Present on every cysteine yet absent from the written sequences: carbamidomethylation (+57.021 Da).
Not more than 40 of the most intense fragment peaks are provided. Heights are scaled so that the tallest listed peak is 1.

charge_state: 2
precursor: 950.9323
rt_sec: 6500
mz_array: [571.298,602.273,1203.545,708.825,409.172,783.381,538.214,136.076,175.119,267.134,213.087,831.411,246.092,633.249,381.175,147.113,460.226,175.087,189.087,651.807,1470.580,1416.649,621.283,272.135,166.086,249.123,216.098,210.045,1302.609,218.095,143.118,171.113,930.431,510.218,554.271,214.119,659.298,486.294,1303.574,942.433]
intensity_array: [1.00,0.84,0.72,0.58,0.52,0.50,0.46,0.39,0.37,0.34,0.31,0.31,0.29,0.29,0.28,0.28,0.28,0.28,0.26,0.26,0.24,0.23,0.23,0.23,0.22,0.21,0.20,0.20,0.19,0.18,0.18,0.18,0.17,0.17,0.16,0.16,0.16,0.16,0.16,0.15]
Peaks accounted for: y1 at 166.086; int. ST at 189.087; int. PD at 213.087; int. VN at 214.119; int. NM-CO at 218.095; int. NM at 246.092; y2-H2O at 249.123; y2 at 267.134; b2 at 272.135; b5-NH3 at 554.271; b5 at 571.298; b11++ at 602.273; int. PDFSAD at 633.249; b12++ at 651.807; b13++ at 708.825; b7 at 783.381; b11 at 1203.545; b12 at 1302.609; b13 at 1416.649
Plausible peptides:
  RDNGKPDFSADVNMSTF: 99%
Error: +4.2 ppm | Explained intensity: 57% | Bonds covered: 8 of 16 | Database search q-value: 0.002 | Source protein: RRM domain-containing protein (hrpr-1, Q9NLD1) | Residues: 595-611 | Protein's organism: Caenorhabditis elegans | Observed mass: 1899.850 Da

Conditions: Species listed for the study: Caenorhabditis elegans and Homo sapiens. Proteolysis: trypsin. The spectra come from Q Exactive HF, and fragmentation was by HCD.